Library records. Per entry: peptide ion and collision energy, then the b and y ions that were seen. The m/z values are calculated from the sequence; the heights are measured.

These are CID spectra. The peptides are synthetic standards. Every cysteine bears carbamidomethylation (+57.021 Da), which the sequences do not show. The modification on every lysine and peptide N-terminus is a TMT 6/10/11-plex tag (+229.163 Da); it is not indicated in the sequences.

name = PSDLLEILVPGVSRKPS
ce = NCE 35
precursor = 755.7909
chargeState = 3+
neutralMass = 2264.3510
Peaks
402.250  1% (y5(2+))
414.255  2% (b2)
529.282  79% (b3)
560.361  2% (y3)
578.356  11% (y9(2+))
634.898  6% (y10(2+))
642.366  22% (b4)
691.440  18% (y11(2+))
716.462  2% (y4)
803.494  3% (y5)
812.503  5% (y13(2+))
853.506  5% (b14(2+))
869.045  45% (y14(2+))
884.493  58% (b6)
902.562  3% (y6)
926.559  3% (y15(2+))
959.584  4% (y7)
970.075  2% (y16(2+))
997.577  27% (b7)
1056.636  100% (y8)
1110.661  18% (b8)
1155.705  8% (y9)
1209.729  10% (b9)
1268.789  5% (y10)
1381.873  2% (y11)

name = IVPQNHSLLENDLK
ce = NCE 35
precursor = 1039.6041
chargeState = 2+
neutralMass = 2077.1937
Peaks
343.254  26% (b1)
376.276  15% (y1)
442.323  68% (b2)
489.360  63% (y2)
604.387  6% (y3)
667.434  7% (b4)
680.893  2% (b10(2+))
706.391  4% (y10(2+))
718.430  24% (y4)
737.914  1% (b11(2+))
781.477  12% (b5)
795.428  5% (b12(2+))
818.946  57% (y12(2+))
847.472  22% (y5)
851.970  2% (b13(2+))
868.481  31% (y13(2+))
918.536  19% (b6)
960.556  35% (y6)
1005.568  8% (b7)
1073.640  15% (y7)
1118.652  12% (b8)
1160.672  33% (y8)
1231.736  13% (b9)
1297.731  21% (y9)
1360.779  14% (b10)
1411.774  8% (y10)
1474.822  4% (b11)
1539.833  3% (y11)
1589.849  41% (b12)
1636.886  100% (y12)
1702.932  6% (b13)
1735.954  11% (y13)

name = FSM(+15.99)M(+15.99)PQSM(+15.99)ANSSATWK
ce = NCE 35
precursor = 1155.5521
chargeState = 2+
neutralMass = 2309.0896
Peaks
376.276  67% (y1)
562.355  67% (y2)
663.403  33% (y3)
758.341  33% (b4)
908.504  33% (y6)
1022.547  33% (y7)
1093.584  100% (y8)
1552.763  67% (y12)

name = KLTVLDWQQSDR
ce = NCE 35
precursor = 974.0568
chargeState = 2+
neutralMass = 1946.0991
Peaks
377.178  1% (y3)
505.237  2% (y4)
564.873  9% (b6(2+))
587.428  15% (b1)
633.295  1% (y5)
657.913  2% (b7(2+))
700.512  7% (b2)
721.942  2% (b8(2+))
785.971  4% (b9(2+))
801.560  9% (b3)
819.374  100% (y6)
829.488  1% (b10(2+))
887.001  15% (b11(2+))
900.628  11% (b4)
934.401  8% (y7)
1013.712  9% (b5)
1047.485  5% (y8)
1128.739  89% (b6)
1146.554  3% (y9)
1247.601  7% (y10)
1314.819  2% (b7)
1360.686  10% (y11)
1442.877  3% (b8)
1772.995  14% (b11)